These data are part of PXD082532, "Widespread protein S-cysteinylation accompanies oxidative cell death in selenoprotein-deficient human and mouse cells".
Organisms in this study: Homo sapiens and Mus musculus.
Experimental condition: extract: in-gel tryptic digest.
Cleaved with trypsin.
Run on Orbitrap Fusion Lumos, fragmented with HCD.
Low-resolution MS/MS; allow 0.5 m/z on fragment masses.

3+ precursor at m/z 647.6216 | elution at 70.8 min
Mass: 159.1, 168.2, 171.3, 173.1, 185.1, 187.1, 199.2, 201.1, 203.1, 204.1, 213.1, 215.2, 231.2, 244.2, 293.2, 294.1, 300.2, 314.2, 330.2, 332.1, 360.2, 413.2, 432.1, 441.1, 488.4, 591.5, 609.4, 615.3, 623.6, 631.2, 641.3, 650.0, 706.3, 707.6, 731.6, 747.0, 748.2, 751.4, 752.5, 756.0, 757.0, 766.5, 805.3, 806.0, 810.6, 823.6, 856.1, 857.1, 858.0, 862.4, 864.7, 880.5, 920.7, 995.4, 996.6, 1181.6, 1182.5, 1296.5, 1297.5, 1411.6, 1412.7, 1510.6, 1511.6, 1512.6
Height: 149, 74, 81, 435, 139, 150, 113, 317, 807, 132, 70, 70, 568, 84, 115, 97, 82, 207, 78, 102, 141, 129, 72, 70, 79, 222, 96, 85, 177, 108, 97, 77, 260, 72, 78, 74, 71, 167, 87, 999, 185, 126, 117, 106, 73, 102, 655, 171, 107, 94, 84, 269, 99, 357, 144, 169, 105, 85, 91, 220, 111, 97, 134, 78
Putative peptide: TETVVDDWDEEFDRGK, probability 99%
Chemical formula: C83H121N21O33
Monoisotopic mass: 1939.8436 Da
Error: -0.3 ppm
From protein: Ubiquitin carboxyl-terminal hydrolase 36 (USP36, Q9P275)
Protein positions: 1065-1080
Species: Homo sapiens
Observed mass: 1939.843 Da
Stretches of unproven order: E11-D13, R14-K16
Matched peaks:
| m/z | ion |
|---|---|
| 159.1 | imm. W |
| 187.1 | y2-NH3 |
| 203.1 | a2 |
| 213.1 | b2-H2O |
| 231.2 | b2 |
| 314.2 | b3-H2O |
| 332.1 | b3 |
| 360.2 | y3 |
| 413.2 | b4-H2O |
| 591.5 | y9++ |
| 706.3 | y11++ |
| 747.0 | y12-H2O++ |
| 751.4 | y6 |
| 752.5 | y6 isotope |
| 756.0 | y12++ |
| 805.3 | y13++ |
| 856.1 | y14++ |
| 862.4 | y7-H2O |
| 880.5 | y7 |
| 920.7 | y15++ |
| 995.4 | y8 |
| 996.6 | y8 isotope |
| 1181.6 | y9 |
| 1182.5 | y9 isotope |
| 1296.5 | y10 |
| 1411.6 | y11 |
| 1412.7 | y11 isotope |
| 1510.6 | y12 |